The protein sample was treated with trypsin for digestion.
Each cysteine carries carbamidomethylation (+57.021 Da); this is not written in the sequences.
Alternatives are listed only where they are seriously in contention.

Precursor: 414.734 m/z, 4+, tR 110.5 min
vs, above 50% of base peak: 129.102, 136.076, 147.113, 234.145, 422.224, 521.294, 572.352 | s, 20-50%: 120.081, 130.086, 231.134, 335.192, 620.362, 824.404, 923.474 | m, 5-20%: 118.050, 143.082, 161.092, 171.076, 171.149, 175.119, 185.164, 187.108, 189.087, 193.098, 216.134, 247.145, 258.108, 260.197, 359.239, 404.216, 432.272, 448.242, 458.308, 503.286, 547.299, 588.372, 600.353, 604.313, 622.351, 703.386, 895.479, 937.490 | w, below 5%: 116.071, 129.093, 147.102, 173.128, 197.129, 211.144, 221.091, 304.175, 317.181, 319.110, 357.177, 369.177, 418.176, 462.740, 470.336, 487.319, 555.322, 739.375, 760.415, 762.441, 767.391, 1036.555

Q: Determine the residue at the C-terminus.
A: Lysine, symbol K.

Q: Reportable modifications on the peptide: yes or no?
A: Yes, the following: deamidation on N4.

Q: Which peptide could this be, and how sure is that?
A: RFKN[+0.9840]GYGVIVVSTSK [98%]

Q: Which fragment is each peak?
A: 120.081 immonium F, 129.102 y1-H2O, 130.086 y1-NH3, 136.076 immonium Y, 147.113 y1, 161.092 internal-ST-CO, 171.076 internal-ST-H2O, 187.108 internal-VS, 189.087 internal-ST, 193.098 internal-GY-CO, 216.134 y2-H2O, 221.091 internal-GY, 234.145 y2, 304.175 b2, 317.181 y3-H2O, 335.192 y3, 404.216 y4-H2O, 422.224 y4, 432.272 b3, 503.286 y5-H2O, 521.294 y5, 547.299 b4, 620.362 y6, 767.391 b6, 824.404 b7, 895.479 a8, 923.474 b8, 1036.555 b9

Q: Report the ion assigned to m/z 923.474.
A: m/z: 923.474 | Ion: b8 | Description: the first 8 residues (RFKNGYGV), charge 1+

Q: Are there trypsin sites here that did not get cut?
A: Uncut after R1 and K3; total 2.

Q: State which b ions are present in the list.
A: b2, b3, b4, b6, b7, b8 and b9.

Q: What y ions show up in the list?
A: y1, y2, y3, y4, y5 and y6.